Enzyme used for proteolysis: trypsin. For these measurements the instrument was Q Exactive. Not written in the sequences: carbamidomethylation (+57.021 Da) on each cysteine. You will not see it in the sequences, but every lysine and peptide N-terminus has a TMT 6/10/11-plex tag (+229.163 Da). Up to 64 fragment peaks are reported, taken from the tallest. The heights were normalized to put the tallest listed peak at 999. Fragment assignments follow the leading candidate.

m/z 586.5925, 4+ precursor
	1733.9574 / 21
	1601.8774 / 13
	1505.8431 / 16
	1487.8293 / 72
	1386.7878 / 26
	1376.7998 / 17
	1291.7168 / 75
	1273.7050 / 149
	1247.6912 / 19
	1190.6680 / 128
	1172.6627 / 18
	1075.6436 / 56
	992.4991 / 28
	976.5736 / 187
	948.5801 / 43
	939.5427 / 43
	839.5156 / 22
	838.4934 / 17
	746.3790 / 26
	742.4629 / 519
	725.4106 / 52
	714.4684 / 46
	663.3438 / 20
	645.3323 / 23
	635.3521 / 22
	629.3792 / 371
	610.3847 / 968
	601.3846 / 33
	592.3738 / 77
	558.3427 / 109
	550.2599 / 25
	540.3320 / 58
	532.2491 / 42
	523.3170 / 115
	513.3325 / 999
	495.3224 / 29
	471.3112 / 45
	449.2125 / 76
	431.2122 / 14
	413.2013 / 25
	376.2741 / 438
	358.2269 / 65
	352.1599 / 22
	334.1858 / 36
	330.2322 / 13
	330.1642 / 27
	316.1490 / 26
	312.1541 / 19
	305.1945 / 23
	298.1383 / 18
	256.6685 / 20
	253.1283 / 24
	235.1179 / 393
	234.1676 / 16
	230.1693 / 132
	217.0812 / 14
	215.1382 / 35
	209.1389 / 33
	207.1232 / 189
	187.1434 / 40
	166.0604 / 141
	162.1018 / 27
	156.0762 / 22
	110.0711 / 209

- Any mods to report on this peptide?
  No, none.

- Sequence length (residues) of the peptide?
  The peptide has 17 residues.

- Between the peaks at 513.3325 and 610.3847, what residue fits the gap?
  A residue mass of 97.0528, that of proline (P), matches the observed gap of 97.0522.

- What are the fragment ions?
  H immonium at 110.0711, int TI-CO at 187.1434, int PH-CO at 207.1232, int TI at 215.1382, int DT at 217.0812, intact tag at 230.1693, int PH at 235.1179, int VDT-H2O at 298.1383, int DTI-H2O at 312.1541, int VDT at 316.1490, int DTI at 330.1642, a1 at 330.2322, int PHV at 334.1858, int HVD at 352.1599, b1 at 358.2269, y1 at 376.2741, int DTIT at 431.2122, int PHVD at 449.2125, b2 at 471.3112, y2-H2O at 495.3224, y2 at 513.3325, b3-H2O at 540.3320, int PHVDT at 550.2599, b3 at 558.3427, y3-H2O at 592.3738, a4 at 601.3846, y3 at 610.3847, b4 at 629.3792, int PHVDTI at 663.3438, a5 at 714.4684, y4 at 725.4106, b5 at 742.4629, y5 at 838.4934, b6 at 839.5156, y6 at 939.5427, a7 at 948.5801, b7 at 976.5736, b8 at 1075.6436, b9-H2O at 1172.6627, b9 at 1190.6680, b10-H2O at 1273.7050, b10 at 1291.7168, b11-H2O at 1386.7878, b12-H2O at 1487.8293, b12 at 1505.8431, y12 at 1601.8774, b14 at 1733.9574

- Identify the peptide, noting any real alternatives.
  QLSAIPHVDTITIDPHK
Estimated probability: 99%
Other contenders: none found

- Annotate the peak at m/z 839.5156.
  Peak at m/z 839.5156, assigned b6: the first 6 residues (QLSAIP), charge 1+.